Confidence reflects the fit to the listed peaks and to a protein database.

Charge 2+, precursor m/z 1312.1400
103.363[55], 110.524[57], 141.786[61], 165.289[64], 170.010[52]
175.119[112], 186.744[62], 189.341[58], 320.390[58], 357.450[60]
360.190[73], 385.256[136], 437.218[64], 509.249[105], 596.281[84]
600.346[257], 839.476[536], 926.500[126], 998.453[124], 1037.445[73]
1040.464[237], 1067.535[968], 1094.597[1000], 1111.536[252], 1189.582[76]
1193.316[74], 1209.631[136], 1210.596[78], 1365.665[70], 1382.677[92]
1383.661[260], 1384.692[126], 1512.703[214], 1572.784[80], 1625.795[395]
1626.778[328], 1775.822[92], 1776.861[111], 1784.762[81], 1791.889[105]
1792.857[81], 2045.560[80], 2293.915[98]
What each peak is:
  175.119 y1 +R
  385.256 y3 +PL
  600.346 y5 +SQ
  839.476 y8 +PAA
  926.500 y9 +S
  1094.597 y11 +PA
  1209.631 y12 +D
  1383.661 y14 +SS
  1512.703 y15 +E
  1625.795 y16 +L
  1067.535 y20²⁺
  998.453 b9
  1111.536 b10 +L
  1784.762 b17
  1365.665 y14-H2O
  509.249 PPWQ internal
Leading candidate: STVDSPPWQLESSDPASPAASQPLR
Estimated confidence: 0.90
Elemental formula: C113H175N31O41
Error: +3.5 ppm
Matched intensity: 66%
Neutral mass: 2622.265 Da

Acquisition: The sample was prepared from Homo sapiens. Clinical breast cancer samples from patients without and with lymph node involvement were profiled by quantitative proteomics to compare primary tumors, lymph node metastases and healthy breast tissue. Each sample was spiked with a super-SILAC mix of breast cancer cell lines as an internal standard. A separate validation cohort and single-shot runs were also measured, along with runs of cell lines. The sample was digested using trypsin. The peptide ions were fragmented by HCD.